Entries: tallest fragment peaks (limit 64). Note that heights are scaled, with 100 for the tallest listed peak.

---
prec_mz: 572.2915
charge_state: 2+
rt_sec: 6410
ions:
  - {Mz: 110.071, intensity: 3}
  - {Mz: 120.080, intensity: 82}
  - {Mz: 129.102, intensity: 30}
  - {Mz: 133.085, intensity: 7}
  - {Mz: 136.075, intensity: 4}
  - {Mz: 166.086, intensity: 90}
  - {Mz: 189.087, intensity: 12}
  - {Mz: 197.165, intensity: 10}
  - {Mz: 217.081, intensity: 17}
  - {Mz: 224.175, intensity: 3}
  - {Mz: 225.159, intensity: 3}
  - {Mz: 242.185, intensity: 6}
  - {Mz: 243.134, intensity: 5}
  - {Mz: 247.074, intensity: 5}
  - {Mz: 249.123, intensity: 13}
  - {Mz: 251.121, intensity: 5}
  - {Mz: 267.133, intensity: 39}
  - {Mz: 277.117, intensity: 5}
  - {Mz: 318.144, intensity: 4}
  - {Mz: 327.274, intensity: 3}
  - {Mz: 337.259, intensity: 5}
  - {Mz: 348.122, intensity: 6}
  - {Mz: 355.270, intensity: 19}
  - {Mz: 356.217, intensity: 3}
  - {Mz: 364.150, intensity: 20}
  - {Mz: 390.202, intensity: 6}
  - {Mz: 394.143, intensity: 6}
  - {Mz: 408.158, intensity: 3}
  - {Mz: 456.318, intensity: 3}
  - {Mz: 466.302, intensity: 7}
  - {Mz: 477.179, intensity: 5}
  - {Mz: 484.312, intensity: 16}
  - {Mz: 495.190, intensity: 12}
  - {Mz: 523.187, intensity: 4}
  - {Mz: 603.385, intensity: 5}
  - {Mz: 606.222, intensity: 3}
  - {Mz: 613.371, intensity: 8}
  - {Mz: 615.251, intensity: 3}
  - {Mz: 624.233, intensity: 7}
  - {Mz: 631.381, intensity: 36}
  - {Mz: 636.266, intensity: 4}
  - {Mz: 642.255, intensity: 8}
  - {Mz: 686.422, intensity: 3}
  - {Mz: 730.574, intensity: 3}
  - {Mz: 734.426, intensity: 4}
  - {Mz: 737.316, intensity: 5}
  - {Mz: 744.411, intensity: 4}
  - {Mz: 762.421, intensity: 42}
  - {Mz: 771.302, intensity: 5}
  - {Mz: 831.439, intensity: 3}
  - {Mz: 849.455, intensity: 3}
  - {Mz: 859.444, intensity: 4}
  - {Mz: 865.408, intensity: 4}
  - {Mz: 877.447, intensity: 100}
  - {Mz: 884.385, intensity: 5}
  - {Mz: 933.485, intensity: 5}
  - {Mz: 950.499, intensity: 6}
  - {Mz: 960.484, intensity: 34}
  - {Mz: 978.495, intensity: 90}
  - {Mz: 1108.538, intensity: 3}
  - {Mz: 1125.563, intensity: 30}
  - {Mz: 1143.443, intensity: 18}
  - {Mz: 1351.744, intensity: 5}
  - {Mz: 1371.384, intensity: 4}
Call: KLIEFMDTF
Probability correct: 0.99
Mods: none
Chemical formula: C54H82N10O15S
Precursor error: +0.2 ppm
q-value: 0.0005
Protein: Very long chain fatty acid elongase 5 (ELOVL5, Q9NYP7)
Organism: Homo sapiens
Residues whose order the peaks leave open: K1-L2
Identified fragments:
- 120.08: imm. F
- 166.09: y1
- 189.09: internal DT-CO
- 217.08: internal DT
- 224.18: b2-H2O
- 225.16: b2-NH3
- 242.19: b2
- 243.13: internal IE
- 247.07: internal MD
- 249.12: y2-H2O
- 267.13: y2
- 277.12: internal EF
- 327.27: a3
- 337.26: b3-H2O
- 348.12: internal MDT
- 355.27: b3
- 356.22: internal LIE
- 364.15: y3-H2O
- 390.20: internal IEF
- 394.14: internal FMD
- 408.16: internal EFM
- 456.32: a4
- 466.30: b4-H2O
- 484.31: b4
- 495.19: y4-H2O
- 523.19: internal EFMD
- 603.39: a5
- 613.37: b5-H2O
- 631.38: b5
- 642.26: y5-H2O
- 734.43: a6
- 744.41: b6-H2O
- 762.42: b6
- 771.30: y6-H2O
- 849.46: a7
- 859.44: b7-H2O
- 877.45: b7
- 884.39: y7-H2O
- 950.50: a8
- 960.48: b8-H2O
- 978.50: b8

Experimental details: Material from Homo sapiens was analysed. Sample details: strain: CAMA-1; material: cell line; health: breast adenocarcinoma (HR+); treatment: abemaciclib. The peptides under study were measured in the absence of a protease digestion step. For these measurements the instrument was LTQ FT.